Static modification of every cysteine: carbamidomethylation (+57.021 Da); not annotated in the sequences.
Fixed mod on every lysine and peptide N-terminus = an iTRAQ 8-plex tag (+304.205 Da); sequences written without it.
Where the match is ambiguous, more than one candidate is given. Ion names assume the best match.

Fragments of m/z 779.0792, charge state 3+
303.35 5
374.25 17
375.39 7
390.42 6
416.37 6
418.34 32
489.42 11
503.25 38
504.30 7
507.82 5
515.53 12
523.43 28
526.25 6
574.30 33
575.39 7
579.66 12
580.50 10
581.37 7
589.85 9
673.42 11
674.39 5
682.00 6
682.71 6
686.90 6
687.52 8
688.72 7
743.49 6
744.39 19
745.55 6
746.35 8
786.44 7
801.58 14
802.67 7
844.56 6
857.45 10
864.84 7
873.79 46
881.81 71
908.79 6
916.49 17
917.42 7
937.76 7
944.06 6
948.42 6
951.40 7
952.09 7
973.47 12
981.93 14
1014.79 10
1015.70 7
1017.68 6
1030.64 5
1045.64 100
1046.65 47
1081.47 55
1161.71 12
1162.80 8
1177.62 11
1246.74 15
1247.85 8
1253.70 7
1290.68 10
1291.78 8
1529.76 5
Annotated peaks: 374.25 = y3, 503.25 = y4, 574.30 = y5, 801.58 = y7, 948.42 = y8, 1045.64 = y9, 523.43 = y9^2+, 579.66 = y10^2+, 682.00 = y12^2+, 746.35 = y13^2+, 418.34 = b1, 489.42 = b2, 844.56 = b5, 973.47 = b6, 1030.64 = b7, 1177.62 = b8, 1290.68 = b9, 881.81 = b13^2+, 981.93 = b15^2+, 1081.47 = b17^2+, 390.42 = a1, 687.52 = y6 or a4, 504.30 = y4 iso1, 575.39 = y5 iso1, 802.67 = y7 iso1, 1046.65 = y9 iso1, 1291.78 = b9 iso1
Putative peptide: IAP[Oxidation]LEEGM[Oxidation]LPFNLAEAQR - 70%
Measured neutral mass: 2334.216 Da

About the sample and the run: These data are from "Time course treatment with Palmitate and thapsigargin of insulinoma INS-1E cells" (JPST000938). This one is from Rattus rattus. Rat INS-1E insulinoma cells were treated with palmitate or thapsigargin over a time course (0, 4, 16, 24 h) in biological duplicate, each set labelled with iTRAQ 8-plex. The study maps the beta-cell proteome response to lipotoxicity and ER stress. Recorded for this sample: material: INS-1E insulinoma cells; strain: INS-1E. Proteins were proteolysed with trypsin. Data were collected with CID fragmentation on LTQ Orbitrap Velos. Low-resolution MS/MS; allow 0.5 m/z on fragment masses.